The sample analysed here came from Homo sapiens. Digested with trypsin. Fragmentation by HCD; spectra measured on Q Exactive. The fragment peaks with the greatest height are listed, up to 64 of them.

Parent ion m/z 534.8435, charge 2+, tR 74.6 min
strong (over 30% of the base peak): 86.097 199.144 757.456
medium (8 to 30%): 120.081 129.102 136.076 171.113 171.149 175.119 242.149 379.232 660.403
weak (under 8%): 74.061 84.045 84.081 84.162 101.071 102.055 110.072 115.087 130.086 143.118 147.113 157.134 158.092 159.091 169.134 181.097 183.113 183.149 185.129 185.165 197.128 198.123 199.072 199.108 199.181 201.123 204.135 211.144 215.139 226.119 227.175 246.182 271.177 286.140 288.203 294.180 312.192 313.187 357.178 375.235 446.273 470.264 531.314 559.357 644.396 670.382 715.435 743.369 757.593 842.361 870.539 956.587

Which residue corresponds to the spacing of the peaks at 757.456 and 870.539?
The gap comes to 113.083. The residue that fits is leucine or isoleucine (L/I), residue mass 113.084.

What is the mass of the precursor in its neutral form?
By the relation M = (m/z − 1.00728) × 2, M is 1067.672 Da.

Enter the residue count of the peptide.
It has 10 residues.

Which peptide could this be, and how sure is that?
1. VVLPTLASLR | 99%

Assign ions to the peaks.
74.061 imm. T, 86.097 imm. L/I, 157.134 int(LA-CO), 158.092 y1-NH3, 171.113 int(PT-CO), 171.149 a2, 175.119 y1, 181.097 int(PT-H2O), 183.113 int(SL-H2O), 183.149 int(LP-CO), 185.129 int(LA), 197.128 int(TL-H2O), 199.108 int(PT), 199.144 b2, 201.123 int(SL), 211.144 int(LP), 215.139 int(TL), 271.177 y2-NH3, 288.203 y2, 294.180 int(LPT-H2O), 312.192 int(LPT), 375.235 y3, 379.232 y7++, 446.273 y4, 470.264 int(PTLAS), 559.357 y5, 660.403 y6, 757.456 y7, 870.539 y8